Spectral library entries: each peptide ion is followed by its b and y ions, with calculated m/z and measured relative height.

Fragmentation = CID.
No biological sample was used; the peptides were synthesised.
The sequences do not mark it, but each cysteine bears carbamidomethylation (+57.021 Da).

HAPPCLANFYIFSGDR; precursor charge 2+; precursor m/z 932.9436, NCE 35
290.146; 0.01 (y2)
347.167; 0.01 (y3)
403.209; 0.01 (b4)
431.205; 0.01 (b8++)
434.199; 0.03 (y4)
504.740; 0.01 (b9++)
563.240; 0.01 (b5)
581.268; 0.09 (y5)
586.271; 0.01 (b10++)
595.285; 0.01 (y10++)
642.813; 0.01 (b11++)
676.324; 0.03 (b6)
694.352; 0.06 (y6)
716.348; 0.01 (b12++)
731.843; 0.02 (y12++)
747.361; 0.03 (b7)
759.864; 0.01 (b13++)
780.369; 0.20 (y13++)
788.374; 0.02 (b14++)
845.888; 0.01 (b15++)
857.415; 0.08 (y7)
861.404; 0.03 (b8)
864.414; 0.53 (y15++)
1004.484; 0.07 (y8)
1008.472; 0.03 (b9)
1118.526; 0.10 (y9)
1171.535; 0.03 (b10)
1189.564; 0.10 (y10)
1284.619; 0.04 (b11)
1302.648; 0.05 (y11)
1431.688; 0.02 (b12)
1462.678; 0.03 (y12)
1518.720; 0.01 (b13)
1559.731; 0.17 (y13)
1575.741; 0.01 (b14)
1656.784; 1.00 (y14)
1690.768; 0.08 (b15)
1727.821; 0.02 (y15)

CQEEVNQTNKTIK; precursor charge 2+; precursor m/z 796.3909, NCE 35
260.197; 0.09 (y2)
289.096; 0.33 (b2)
361.245; 0.21 (y3)
418.139; 0.21 (b3)
489.340; 0.06 (y4)
523.304; 0.03 (y9++)
547.182; 0.28 (b4)
603.382; 0.35 (y5)
616.272; 0.05 (b10++)
646.250; 0.20 (b5)
652.346; 0.11 (y11++)
704.430; 0.62 (y6)
716.376; 0.02 (y12++)
723.338; 0.44 (b12++)
760.293; 0.35 (b6)
832.489; 0.17 (y7)
888.352; 0.10 (b7)
946.532; 1.00 (y8)
989.399; 0.06 (b8)
1045.600; 0.54 (y9)
1103.442; 0.06 (b9)
1174.643; 0.46 (y10)
1231.537; 0.09 (b10)
1303.685; 0.25 (y11)
1332.585; 0.09 (b11)
1445.669; 0.16 (b12)

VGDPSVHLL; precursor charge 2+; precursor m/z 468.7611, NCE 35
132.102; 0.01 (y1)
157.097; 0.09 (b2)
241.160; 0.01 (y4++)
245.186; 0.02 (y2)
272.124; 0.52 (b3)
284.676; 0.01 (y5++)
333.203; 0.25 (y6++)
346.672; 0.02 (b7++)
369.177; 0.02 (b4)
382.245; 0.14 (y3)
390.716; 0.35 (y7++)
403.214; 0.16 (b8++)
419.227; 0.01 (y8++)
456.209; 0.01 (b5)
481.313; 0.03 (y4)
555.277; 0.06 (b6)
568.345; 0.07 (y5)
665.398; 1.00 (y6)
692.336; 0.05 (b7)
780.425; 0.24 (y7)
805.420; 0.04 (b8)
837.446; 0.21 (y8)

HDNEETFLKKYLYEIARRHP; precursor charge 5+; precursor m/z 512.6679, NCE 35
184.072; 0.01 (b3++)
189.115; 0.01 (y4+++)
205.119; 0.01 (y3++)
248.593; 0.01 (b4++)
253.093; 0.06 (b2)
253.130; 0.06 (y2)
283.169; 0.02 (y4++)
293.503; 0.01 (y7+++)
313.114; 0.03 (b5++)
318.688; 0.02 (y5++)
347.858; 0.04 (y8+++)
363.638; 0.04 (b6++)
367.136; 0.10 (b3)
372.177; 0.01 (b9+++)
375.230; 0.07 (y6++)
385.552; 0.04 (y9+++)
409.231; 0.07 (y3)
414.875; 0.02 (b10+++)
437.172; 0.06 (b7++)
439.751; 0.19 (y7++)
439.907; 0.19 (y10+++)
469.230; 0.13 (b11+++)
482.605; 0.13 (y11+++)
496.179; 0.44 (b4)
506.924; 0.03 (b12+++)
521.283; 0.26 (y8++)
525.304; 0.15 (y12+++)
561.279; 0.02 (b13+++)
562.998; 0.50 (y13+++)
577.825; 0.38 (y9++)
604.293; 0.06 (b14+++)
612.021; 1.00 (y14+++)
621.809; 0.10 (b10++)
625.221; 0.29 (b5)
636.369; 0.01 (y5)
641.988; 0.02 (b15+++)
659.357; 0.25 (y10++)
665.667; 0.01 (b16+++)
688.718; 0.24 (y16+++)
703.341; 0.04 (b11++)
723.404; 0.19 (y11++)
726.269; 0.10 (b6)
731.732; 0.05 (y17+++)
749.453; 0.01 (y6)
759.883; 0.02 (b12++)
769.734; 0.11 (b18+++)
769.746; 0.11 (y18+++)
787.452; 0.07 (y12++)
841.415; 0.01 (b13++)
843.994; 0.03 (y13++)
873.337; 0.02 (b7)
878.495; 0.01 (y7)
917.528; 0.01 (y14++)
968.052; 0.01 (y15++)
986.421; 0.01 (b8)
1114.516; 0.01 (b9)
1211.629; 0.01 (y19++)

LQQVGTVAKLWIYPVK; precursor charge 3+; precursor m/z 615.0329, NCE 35
242.150; 0.08 (b2)
246.181; 0.01 (y2)
310.194; 0.01 (y5++)
343.234; 0.03 (y3)
370.208; 0.04 (b3)
403.234; 0.01 (y6++)
459.776; 0.01 (y7++)
463.277; 0.01 (b9++)
469.277; 0.05 (b4)
506.297; 0.08 (y4)
519.819; 0.03 (b10++)
523.823; 0.03 (y8++)
526.298; 0.03 (b5)
559.342; 0.04 (y9++)
619.381; 0.02 (y5)
627.346; 0.01 (b6)
659.400; 0.04 (y11++)
669.401; 0.02 (b12++)
687.911; 0.21 (y12++)
726.414; 0.01 (b7)
737.445; 0.24 (y13++)
750.932; 0.04 (b13++)
797.452; 0.03 (b8)
799.459; 0.03 (b14++)
801.474; 1.00 (y14++)
805.461; 0.07 (y6)
848.993; 0.03 (b15++)
865.504; 0.06 (y15++)
918.545; 0.03 (y7)
925.547; 0.01 (b9)
1038.631; 0.01 (b10)
1046.640; 0.01 (y8)
1117.677; 0.01 (y9)
1317.793; 0.01 (y11)
1374.814; 0.01 (y12)
1500.857; 0.01 (b13)

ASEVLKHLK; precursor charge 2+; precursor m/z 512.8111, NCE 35
147.113; 0.06 (y1)
159.076; 0.07 (b2)
260.197; 0.27 (y2)
263.179; 0.01 (y4++)
288.119; 0.27 (b3)
319.721; 0.01 (y5++)
369.255; 0.26 (y6++)
383.216; 0.07 (b7++)
387.187; 0.31 (b4)
397.256; 0.88 (y3)
433.777; 0.52 (y7++)
439.758; 0.17 (b8++)
477.293; 0.84 (y8++)
500.271; 0.28 (b5)
525.351; 0.48 (y4)
628.366; 0.08 (b6)
638.435; 1.00 (y5)
737.503; 0.58 (y6)
765.425; 0.08 (b7)
866.546; 0.23 (y7)
878.509; 0.79 (b8)
953.578; 0.02 (y8)

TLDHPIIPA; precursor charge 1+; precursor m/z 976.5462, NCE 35
330.166; 0.01 (b3)
413.276; 0.01 (y4)
467.225; 0.07 (b4)
510.329; 0.04 (y5)
564.278; 0.02 (b5)
647.388; 0.02 (y6)
677.362; 0.13 (b6)
762.414; 0.24 (y7)
790.446; 1.00 (b7)
875.499; 0.01 (y8)
887.499; 0.10 (b8)

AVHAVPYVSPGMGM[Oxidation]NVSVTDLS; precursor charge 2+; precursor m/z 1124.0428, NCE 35
379.209; 0.08 (b4)
435.209; 0.02 (y4)
478.277; 0.31 (b5)
534.277; 0.01 (y5)
575.330; 0.01 (b6)
605.308; 0.01 (b12++)
621.309; 0.04 (y6)
633.819; 0.01 (b13++)
707.336; 0.01 (b14++)
720.377; 0.02 (y7)
738.393; 0.12 (b7)
764.358; 0.01 (b15++)
813.892; 0.07 (b16++)
834.420; 0.02 (y8)
837.462; 0.53 (b8)
857.408; 0.07 (b17++)
906.942; 0.36 (b18++)
924.494; 0.38 (b9)
957.466; 0.14 (b19++)
981.456; 0.02 (y9)
1014.979; 0.25 (b20++)
1038.477; 0.08 (y10)
1038.990; 0.08 (y20++)
1071.522; 1.00 (b21++)
1078.568; 0.04 (b11)
1088.524; 0.02 (y21++)
1169.518; 0.02 (y11)
1209.609; 0.15 (b12)
1226.539; 0.03 (y12)
1266.630; 0.03 (b13)
1323.592; 0.67 (y13)
1410.624; 0.72 (y14)
1413.665; 0.07 (b14)
1509.692; 0.08 (y15)
1527.708; 0.05 (b15)
1626.777; 0.35 (b16)
1672.756; 0.01 (y16)
1713.809; 0.07 (b17)
1769.808; 0.50 (y17)
1812.877; 0.17 (b18)
1868.877; 0.01 (y18)
1913.925; 0.01 (b19)
1939.914; 0.01 (y19)

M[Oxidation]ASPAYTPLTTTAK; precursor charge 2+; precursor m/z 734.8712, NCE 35
218.150; 0.01 (y2)
219.080; 0.10 (b2)
306.112; 0.13 (b3)
319.198; 0.01 (y3)
366.219; 0.01 (y7++)
403.165; 0.01 (b4)
416.742; 0.01 (y8++)
420.245; 0.02 (y4)
474.202; 0.04 (b5)
498.274; 0.01 (y9++)
521.293; 0.02 (y5)
582.319; 0.20 (y11++)
625.835; 0.25 (y12++)
634.377; 0.01 (y6)
637.265; 0.11 (b6)
661.354; 0.01 (y13++)
731.430; 0.01 (y7)
738.313; 0.01 (b7)
832.477; 0.27 (y8)
835.365; 0.01 (b8)
948.450; 0.01 (b9)
995.541; 0.18 (y9)
1049.497; 0.01 (b10)
1066.578; 0.03 (y10)
1150.545; 0.01 (b11)
1163.631; 1.00 (y11)
1250.663; 0.10 (y12)
1251.593; 0.05 (b12)
1321.700; 0.01 (y13)
1322.630; 0.01 (b13)